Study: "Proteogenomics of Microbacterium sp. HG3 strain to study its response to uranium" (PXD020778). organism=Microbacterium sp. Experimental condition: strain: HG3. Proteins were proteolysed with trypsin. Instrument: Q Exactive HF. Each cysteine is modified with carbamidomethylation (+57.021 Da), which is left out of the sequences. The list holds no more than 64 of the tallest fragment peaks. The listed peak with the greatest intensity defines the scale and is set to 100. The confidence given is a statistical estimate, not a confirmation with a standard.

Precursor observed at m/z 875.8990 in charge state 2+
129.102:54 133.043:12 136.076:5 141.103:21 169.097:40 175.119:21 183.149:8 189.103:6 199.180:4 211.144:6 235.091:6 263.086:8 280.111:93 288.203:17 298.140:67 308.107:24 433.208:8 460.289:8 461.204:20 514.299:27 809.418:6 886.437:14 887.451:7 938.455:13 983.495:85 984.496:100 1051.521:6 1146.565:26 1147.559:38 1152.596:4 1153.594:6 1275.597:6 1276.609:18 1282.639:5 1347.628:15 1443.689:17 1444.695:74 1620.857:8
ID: CFPAEYPGWEPELR - confident
Error: +0.8 ppm | Matched intensity: 59% | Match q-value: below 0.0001 | Observed mass: 1749.783 Da
Fragment ions:
175.119  y1
288.203  y2
514.299  y4
886.437  y7
983.495  y8
1146.565  y9
1275.597  y10
1443.689  y12
308.107  b2
133.043  a1
280.111  a2
298.140  int PAE
461.204  int PAEY
136.076  immonium Y
984.496  y8 iso1
Probably mixed in: KFTGVEGSTVPLKETIESFDAITR (3+, m/z 875.80): y4 460.289, y7 809.418, y8 938.455, y10 1152.596